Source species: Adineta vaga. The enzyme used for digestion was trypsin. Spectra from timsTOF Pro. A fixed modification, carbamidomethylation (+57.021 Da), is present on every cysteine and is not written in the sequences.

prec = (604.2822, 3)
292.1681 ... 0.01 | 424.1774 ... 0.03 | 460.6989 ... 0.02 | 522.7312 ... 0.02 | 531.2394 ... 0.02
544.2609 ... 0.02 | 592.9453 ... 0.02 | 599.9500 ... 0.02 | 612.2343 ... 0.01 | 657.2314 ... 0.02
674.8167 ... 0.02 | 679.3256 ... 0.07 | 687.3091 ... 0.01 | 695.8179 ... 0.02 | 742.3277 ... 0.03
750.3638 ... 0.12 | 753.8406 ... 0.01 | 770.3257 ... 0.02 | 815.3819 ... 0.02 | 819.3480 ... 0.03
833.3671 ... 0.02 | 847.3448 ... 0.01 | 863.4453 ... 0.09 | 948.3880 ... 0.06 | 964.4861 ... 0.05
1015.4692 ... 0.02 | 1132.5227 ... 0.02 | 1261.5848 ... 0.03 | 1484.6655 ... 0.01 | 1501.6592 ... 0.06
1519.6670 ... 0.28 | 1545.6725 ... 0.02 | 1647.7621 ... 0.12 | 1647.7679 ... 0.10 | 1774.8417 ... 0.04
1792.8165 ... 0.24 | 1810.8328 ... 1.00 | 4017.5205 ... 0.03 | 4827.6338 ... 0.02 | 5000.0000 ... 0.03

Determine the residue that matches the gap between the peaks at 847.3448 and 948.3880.
Peak-to-peak difference 101.0432; matches threonine (T), residue mass 101.0477.

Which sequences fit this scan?
1) YKEECHTIASQSETK (prob. 99%)

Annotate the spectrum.
* 679.33 = y6
* 750.36 = y7
* 863.45 = y8
* 964.49 = y9
* 1261.58 = y11
* 695.82 = y12++
* 1519.67 = y13
* 1647.76 = y14
* 292.17 = b2
* 847.34 = b6
* 424.18 = b6++
* 948.39 = b7
* 531.24 = b8++
* 687.31 = y12-NH3++
* 1501.66 = y13-H2O
* 815.38 = y14-H2O++
* 522.73 = b8-NH3++
* 1545.67 = b13-H2O
* 819.35 = a6
* 1810.83 = precursor

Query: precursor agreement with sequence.
m/z (calc) = 604.2807; error = +2.5 ppm.

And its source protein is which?
K Homology domain-containing protein (QVE165_LOCUS2903, A0A813QZW9, Adineta steineri), residues 502 to 516; the same sequence is also encoded elsewhere (other genes: 10).

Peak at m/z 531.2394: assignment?
For m/z 531.2394, the assignment is b8++: the first 8 residues (YKEECHTI), charge 2+.